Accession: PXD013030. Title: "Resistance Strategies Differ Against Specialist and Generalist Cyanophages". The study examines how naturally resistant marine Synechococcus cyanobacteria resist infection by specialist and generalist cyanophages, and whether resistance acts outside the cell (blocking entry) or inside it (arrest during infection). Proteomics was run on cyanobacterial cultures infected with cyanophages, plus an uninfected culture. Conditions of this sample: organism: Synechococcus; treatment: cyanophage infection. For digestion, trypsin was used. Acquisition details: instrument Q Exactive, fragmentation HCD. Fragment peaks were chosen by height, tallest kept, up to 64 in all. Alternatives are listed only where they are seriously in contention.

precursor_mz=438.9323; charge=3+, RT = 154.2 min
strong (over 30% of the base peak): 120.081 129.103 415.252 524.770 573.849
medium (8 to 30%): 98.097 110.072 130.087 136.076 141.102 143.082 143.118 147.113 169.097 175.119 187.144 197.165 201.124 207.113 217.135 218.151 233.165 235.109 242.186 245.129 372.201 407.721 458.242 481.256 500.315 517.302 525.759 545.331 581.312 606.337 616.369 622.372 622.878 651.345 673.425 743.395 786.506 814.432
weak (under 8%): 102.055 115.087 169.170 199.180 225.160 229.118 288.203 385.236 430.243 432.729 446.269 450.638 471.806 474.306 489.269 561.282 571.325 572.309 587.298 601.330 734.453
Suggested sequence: APFGGVIKDIVAK, 99%
Mods: none | Chemical formula: C62H103N15O16 | Theoretical neutral mass: 1313.7707 Da | Matched intensity: 49% | Cleavages seen: 9 of 12 | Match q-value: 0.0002 | Residues whose order the peaks leave open: G5-V6, D9-V11
Fragment matches: 129.103 -> y1-H2O, 415.252 -> y12 3+, 120.081 -> immonium F, 573.849 -> y11 2+, 147.113 -> y1, 500.315 -> y10 2+, 141.102 -> a2, 218.151 -> y2, 130.087 -> y1-NH3, 622.878 -> y12 2+ iso1, 622.372 -> y12 2+, 169.097 -> b2, 201.124 -> y2-NH3, 545.331 -> y5, 458.242 -> PFGGV internal, 673.425 -> y6, 786.506 -> y7, 471.806 -> y9 2+, 571.325 -> PFGGVI internal